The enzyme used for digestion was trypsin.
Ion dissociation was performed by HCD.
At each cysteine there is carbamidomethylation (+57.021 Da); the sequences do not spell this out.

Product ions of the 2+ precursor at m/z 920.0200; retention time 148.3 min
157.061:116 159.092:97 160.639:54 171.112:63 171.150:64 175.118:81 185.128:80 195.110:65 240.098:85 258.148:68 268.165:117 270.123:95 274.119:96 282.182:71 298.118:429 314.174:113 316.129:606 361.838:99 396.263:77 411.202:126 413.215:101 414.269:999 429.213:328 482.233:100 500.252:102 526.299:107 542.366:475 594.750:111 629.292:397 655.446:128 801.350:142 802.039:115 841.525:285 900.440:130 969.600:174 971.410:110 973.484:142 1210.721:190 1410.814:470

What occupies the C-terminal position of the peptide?
Residue: lysine (K).

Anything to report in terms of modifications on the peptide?
Yes, it is modified: acetylation on the N-terminus.

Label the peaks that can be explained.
{"414.269": "y4", "542.366": "y5", "655.446": "y6", "841.525": "y7", "969.600": "y8", "1210.721": "y10", "1410.814": "y12", "316.129": "b2", "429.213": "b3", "500.252": "b4", "629.292": "b5", "396.263": "y4-H2O", "298.118": "b2-H2O", "411.202": "b3-H2O", "482.233": "b4-H2O", "171.112": "int(GL)", "185.128": "int(LA)", "268.165": "int(PGL)", "159.092": "immonium W"}

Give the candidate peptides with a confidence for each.
[Acetyl]-SWLAELQQWLKPGLK 0.90

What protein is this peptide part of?
Monocyte differentiation antigen CD14 (CD14, P08571), residues 159 to 173.

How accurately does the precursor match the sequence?
The computed m/z is 920.0118; the error is therefore +8.9 ppm.